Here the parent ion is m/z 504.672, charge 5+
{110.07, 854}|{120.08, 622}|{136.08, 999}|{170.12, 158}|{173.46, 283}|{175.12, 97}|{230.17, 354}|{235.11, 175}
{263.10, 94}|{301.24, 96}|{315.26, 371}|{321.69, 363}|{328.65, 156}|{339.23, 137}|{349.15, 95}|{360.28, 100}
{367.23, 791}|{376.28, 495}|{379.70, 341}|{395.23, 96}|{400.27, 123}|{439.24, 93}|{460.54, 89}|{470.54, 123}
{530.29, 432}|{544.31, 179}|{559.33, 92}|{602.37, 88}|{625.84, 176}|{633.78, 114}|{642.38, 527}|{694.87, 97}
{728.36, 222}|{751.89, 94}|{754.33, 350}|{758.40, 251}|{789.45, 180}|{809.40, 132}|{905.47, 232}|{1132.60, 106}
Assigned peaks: 376.28 (y1); 642.38 (y3); 321.69 (y3^2); 789.45 (y4); 395.23 (y4^2); 544.31 (y7^2); 625.84 (y8^2); 367.23 (b1); 530.29 (b2); 758.40 (b4); 379.70 (b4^2); 905.47 (b5); 1132.60 (b7); 809.40 (b11^2); 339.23 (a1); 235.11 (internal YA); 263.10 (internal DF); 349.15 (internal YAN); 110.07 (imm(H)); 120.08 (imm(F)); 136.08 (imm(Y)); 230.17 (tag ion)
Interpretation: (tmt)-HYLDFINHYANLFHEK(tmt)
How sure: very high, 99%
Modifications: a TMT 6/10/11-plex tag on the N-terminus and a TMT 6/10/11-plex tag on K16 | Chemical formula: C114[13C]8H173N27[15N]2O29 | Theoretical neutral mass: 2518.3163 Da | Share of listed intensity explained: 74% | Bond coverage: 11 of 15 | Source protein: Cytoplasmic dynein 1 heavy chain 1 (DYNC1H1, Q14204) | Taxon: Homo sapiens | Neutral mass: 2518.324 Da | Order not fixed by the main ion series: L3-D4, I6-N7, A10-N11, H14-E15

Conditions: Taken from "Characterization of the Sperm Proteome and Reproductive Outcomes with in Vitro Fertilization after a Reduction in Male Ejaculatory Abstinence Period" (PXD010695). The sample was prepared from Homo sapiens. The sample: material: sperm from semen; clinical group: normal. The proteins had been digested by trypsin. Spectra from Orbitrap Fusion, fragmentation method HCD.